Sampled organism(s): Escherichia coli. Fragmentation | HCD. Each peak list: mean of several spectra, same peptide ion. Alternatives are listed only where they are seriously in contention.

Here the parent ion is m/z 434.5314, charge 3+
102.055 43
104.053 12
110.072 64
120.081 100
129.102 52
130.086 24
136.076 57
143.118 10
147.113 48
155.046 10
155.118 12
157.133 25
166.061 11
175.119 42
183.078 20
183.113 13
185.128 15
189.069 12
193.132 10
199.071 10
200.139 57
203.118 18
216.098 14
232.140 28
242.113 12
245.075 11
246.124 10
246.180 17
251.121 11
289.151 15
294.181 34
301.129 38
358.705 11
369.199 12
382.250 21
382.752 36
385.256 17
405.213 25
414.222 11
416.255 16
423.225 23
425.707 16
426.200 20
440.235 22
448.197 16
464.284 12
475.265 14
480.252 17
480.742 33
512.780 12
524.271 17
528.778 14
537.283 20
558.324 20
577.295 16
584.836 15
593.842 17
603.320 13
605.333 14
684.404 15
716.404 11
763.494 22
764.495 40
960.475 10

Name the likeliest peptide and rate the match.
YHFSNETEFK
Est. probability: 99%

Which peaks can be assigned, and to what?
120.081 imm F, 110.072 imm H, 136.076 imm Y, 129.102 y1-H2O+, 147.113 y1+, 102.055 imm E, 301.129 b2+, 294.181 y2+, 405.213 y3-H2O+, 130.086 y1-NH3+, 423.225 y3+, 524.271 y4+, 448.197 b3+

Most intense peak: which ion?
m/z 120.081 is imm F: the immonium ion of phenylalanine.